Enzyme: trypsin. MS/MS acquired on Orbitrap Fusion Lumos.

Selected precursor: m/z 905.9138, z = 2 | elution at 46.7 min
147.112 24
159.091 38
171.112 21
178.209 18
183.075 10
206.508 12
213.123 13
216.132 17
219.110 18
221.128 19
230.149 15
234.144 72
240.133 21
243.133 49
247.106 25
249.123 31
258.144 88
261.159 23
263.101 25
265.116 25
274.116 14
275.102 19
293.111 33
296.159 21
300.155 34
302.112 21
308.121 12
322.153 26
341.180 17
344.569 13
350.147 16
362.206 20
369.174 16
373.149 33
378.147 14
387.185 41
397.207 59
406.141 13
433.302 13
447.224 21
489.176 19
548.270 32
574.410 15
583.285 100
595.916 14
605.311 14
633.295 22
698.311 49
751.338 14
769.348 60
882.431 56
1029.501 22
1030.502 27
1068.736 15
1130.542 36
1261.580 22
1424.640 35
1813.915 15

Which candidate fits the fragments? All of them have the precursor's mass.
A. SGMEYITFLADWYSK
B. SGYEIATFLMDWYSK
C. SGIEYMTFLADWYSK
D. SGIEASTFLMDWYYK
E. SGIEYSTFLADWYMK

It is C, SGIEYMTFLADWYSK. A count of matched b and y ions gives 9 for A, 7 for B, 13 for C, 4 for D and 5 for E.

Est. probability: 99%
Labelled peaks: 147.11 [y1], 234.14 [y2], 397.21 [y3], 583.29 [y4], 698.31 [y5], 769.35 [y6], 882.43 [y7], 1029.50 [y8], 1130.54 [y9], 1261.58 [y10], 1424.64 [y11], 258.14 [b3], 387.19 [b4], 216.13 [y2-H2O], 751.34 [y6-H2O], 240.13 [b3-H2O], 369.17 [b4-H2O], 230.15 [a3], 171.11 [internal-GI], 221.13 [internal-TF-CO], 243.13 [internal-IE], 249.12 [internal-TF], 261.16 [internal-FL], 265.12 [internal-EY-CO], 274.12 [internal-DW-CO], 275.10 [internal-EY-H2O], 293.11 [internal-EY], 300.16 [internal-GIE], 302.11 [internal-DW], 322.15 [internal-WY-CO], 350.15 [internal-WY], 362.21 [internal-TFL], 373.15 [internal-ADW], 447.22 [internal-FLAD], 159.09 [imm(W)], 1030.50 [y8 13C]